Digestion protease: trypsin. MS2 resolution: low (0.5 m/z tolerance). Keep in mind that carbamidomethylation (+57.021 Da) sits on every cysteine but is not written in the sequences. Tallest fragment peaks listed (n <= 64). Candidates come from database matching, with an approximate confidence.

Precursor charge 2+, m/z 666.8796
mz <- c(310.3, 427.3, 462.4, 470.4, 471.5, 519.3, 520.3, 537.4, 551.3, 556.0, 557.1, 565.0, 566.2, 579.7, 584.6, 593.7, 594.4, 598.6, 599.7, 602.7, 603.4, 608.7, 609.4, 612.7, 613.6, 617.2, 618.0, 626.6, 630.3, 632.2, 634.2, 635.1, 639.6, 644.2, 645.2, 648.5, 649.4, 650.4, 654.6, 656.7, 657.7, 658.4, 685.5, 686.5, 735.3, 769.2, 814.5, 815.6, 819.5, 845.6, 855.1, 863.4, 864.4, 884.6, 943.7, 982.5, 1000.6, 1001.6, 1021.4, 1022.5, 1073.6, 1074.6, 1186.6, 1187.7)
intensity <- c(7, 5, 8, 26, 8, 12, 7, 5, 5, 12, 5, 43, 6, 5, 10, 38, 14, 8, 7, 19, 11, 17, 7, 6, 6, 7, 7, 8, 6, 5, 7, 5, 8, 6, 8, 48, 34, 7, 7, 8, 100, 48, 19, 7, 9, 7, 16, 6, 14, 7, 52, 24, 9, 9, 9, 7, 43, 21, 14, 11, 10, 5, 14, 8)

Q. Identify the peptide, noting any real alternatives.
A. FGKGEESKPLLK (confidence 99%)

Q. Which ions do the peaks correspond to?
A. 470.4: y(4) | 598.6: y(5) +K | 685.5: y(6) +S | 814.5: y(7) +E | 943.7: y(8) +E | 1000.6: y(9) +G | 565.0: y(10)++ +K | 519.3: b(5) | 648.5: b(6) +E | 735.3: b(7) +S | 863.4: b(8) +K | 1073.6: b(10) +PL | 1186.6: b(11) +L | 982.5: y(9)-H2O | 556.0: y(10)-H2O++ | 630.3: b(6)-H2O | 593.7: y(11)++ or b(11)++ | 657.7: prec-H2O++ | 471.5: y(4) isotope | 686.5: y(6) isotope | 815.6: y(7) isotope | 864.4: b(8) isotope | 1001.6: y(9) isotope | 1074.6: b(10) isotope | 1187.7: b(11) isotope

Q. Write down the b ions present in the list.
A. b5, b6, b7, b8, b10 and b11.

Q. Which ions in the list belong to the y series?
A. y4, y5, y6, y7, y8, y9 and y10.

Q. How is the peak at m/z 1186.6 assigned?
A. m/z 1186.6 = b(11); the first 11 residues (FGKGEESKPLL), charge 1+.